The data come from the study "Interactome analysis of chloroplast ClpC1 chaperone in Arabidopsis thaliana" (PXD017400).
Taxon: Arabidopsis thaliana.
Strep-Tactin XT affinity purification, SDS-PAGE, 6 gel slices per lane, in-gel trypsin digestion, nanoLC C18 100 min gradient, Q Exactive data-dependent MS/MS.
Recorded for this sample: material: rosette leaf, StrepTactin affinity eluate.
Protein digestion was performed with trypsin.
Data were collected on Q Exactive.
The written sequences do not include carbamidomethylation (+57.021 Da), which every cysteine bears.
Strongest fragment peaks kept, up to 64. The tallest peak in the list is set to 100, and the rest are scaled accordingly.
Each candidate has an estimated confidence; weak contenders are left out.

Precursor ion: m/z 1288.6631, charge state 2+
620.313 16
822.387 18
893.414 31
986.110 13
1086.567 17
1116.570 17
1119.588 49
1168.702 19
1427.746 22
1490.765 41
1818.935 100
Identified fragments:
mz,ion
1818.935,y17
1119.588,y11
1490.765,y14
893.414,y9
822.387,y8
1086.567,b10
620.313,y6
Shortlist: {"IESIDSLTNLEEIILASDGAM[+15.9949]VAR": "fairly confident"}
Mods: oxidation on M21 | Molecular formula: C109H186N28O41S | Calculated monoisotopic mass: 2575.3051 Da | Precursor error: +2.5 ppm | Intensity explained: 79% | Bonds covered: 6 of 23 | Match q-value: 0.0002 | Observed mass: 2575.312 Da | Order not shown by the fragments: I1-L7, T8-L10, E11-I13, S17-D18, G19-R24